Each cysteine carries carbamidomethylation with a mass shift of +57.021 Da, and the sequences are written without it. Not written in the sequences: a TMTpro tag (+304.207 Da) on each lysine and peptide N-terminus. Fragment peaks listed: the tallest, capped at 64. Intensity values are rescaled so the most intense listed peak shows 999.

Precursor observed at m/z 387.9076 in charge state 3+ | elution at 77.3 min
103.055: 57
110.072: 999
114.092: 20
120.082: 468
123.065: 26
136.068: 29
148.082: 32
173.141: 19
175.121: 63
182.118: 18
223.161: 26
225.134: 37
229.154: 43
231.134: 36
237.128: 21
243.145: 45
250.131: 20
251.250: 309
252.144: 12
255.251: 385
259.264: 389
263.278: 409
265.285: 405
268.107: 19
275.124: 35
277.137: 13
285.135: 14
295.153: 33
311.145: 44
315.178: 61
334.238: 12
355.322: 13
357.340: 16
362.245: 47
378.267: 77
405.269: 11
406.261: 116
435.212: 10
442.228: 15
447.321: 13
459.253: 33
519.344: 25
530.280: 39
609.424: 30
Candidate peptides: {"TILAFHR": "90%"}
Elemental formula: C48[13C]7H89N13[15N]2O12 | Calculated mass: 1160.6991 Da | Mass error: +1.6 ppm | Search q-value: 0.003 | Stretches of unproven order: F5-H6
Fragment annotation: 110.072 immonium H | 120.082 immonium F | 148.082 y(2)-NH3 2+ | 175.121 y(1) | 285.135 FH internal | 295.153 y(2)-NH3 | 378.267 a(1) | 406.261 b(1) | 442.228 y(3)-NH3 | 459.253 y(3) | 519.344 b(2) | 530.280 y(4)

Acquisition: The sample was taken from Cricetulus griseus. Sample details: run type: fraction series; strain: CHO-K1 GS; material: cells; extract: tryptic peptides, high pH reversed-phase fraction; fraction: fraction 4. For digestion, trypsin was used. The mass spectrometer used for acquisition was timsTOF Pro.